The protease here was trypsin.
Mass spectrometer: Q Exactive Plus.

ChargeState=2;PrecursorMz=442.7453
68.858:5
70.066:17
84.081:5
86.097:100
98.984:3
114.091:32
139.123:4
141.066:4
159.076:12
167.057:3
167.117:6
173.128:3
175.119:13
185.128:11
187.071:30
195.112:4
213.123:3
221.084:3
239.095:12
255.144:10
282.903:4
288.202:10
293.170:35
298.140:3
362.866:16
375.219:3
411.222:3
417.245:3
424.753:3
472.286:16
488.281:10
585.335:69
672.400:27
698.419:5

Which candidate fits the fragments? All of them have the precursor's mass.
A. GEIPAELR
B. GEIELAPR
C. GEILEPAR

A fits best. Count the b and y ions that match: 8 for A, 5 for B and 5 for C.

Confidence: firm, 99%
Matched peaks:
70.066  immonium P
86.097  immonium L/I
159.076  a2
175.119  y1
187.071  b2
288.202  y2
293.170  y5^2
298.140  internal PAE
411.222  internal EIPA
417.245  y3
488.281  y4
585.335  y5
698.419  y6